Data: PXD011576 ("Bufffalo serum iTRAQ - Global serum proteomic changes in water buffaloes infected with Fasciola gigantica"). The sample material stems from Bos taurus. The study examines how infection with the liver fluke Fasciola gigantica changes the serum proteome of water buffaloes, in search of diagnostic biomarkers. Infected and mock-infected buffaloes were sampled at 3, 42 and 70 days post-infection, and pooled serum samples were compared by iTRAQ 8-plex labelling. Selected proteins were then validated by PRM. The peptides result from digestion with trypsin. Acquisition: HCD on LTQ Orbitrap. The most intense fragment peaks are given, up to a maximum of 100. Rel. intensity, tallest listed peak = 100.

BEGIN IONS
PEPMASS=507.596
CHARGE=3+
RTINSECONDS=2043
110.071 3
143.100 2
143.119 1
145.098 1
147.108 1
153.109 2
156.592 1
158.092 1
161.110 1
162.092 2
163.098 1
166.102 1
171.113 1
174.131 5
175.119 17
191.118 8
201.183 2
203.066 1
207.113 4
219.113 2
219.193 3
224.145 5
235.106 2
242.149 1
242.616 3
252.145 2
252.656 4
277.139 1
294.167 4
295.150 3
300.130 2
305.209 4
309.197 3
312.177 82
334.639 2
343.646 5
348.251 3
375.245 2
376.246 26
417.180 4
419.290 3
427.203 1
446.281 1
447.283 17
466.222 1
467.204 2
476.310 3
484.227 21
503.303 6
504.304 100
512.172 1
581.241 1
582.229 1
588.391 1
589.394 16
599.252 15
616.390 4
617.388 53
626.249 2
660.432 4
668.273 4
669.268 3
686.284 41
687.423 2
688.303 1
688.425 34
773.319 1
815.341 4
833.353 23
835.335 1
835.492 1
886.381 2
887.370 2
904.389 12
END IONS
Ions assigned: 110.071 = Imm-H, 143.119 = int. GL-28, 156.592 = y2^2, 158.092 = y1-17, 171.113 = int. GL, 175.119 = y1, 191.118 = int. AF-28, 203.066 = int. SD, 207.113 = int. FS-28, 219.113 = int. AF, 235.106 = int. FS, 242.149 = int. AGL, 242.616 = y4^2, 294.167 = y2-18, 295.150 = y2-17, 300.130 = y5^2, 312.177 = y2, 334.639 = y6-18^2, 343.646 = y6^2, 348.251 = a1, 376.246 = b1, 417.180 = y7^2, 419.290 = a2, 427.203 = y3, 447.283 = b2, 467.204 = y4-17, 476.310 = a3, 484.227 = y4, 504.304 = b3, 581.241 = y5-18, 582.229 = y5-17, 589.394 = a4, 599.252 = y5, 617.388 = b4, 660.432 = a5, 668.273 = y6-18, 686.284 = y6, 688.425 = b5, 815.341 = y7-18, 833.353 = y7, 835.492 = b6, 886.381 = y8-18, 887.370 = y8-17, 904.389 = y8
Leading candidate: [+304.2054]-AAGLAFSDGDHR
Match confidence: secure, 99%
Competing matches: none
PTMs: an iTRAQ 8-plex tag on the N-terminus; Formula: C58[13C]7H101N20[15N]O21; Calculated monoisotopic mass: 1519.7686 Da; Matched intensity: 89%; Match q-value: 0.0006; Residues the ladder does not order: none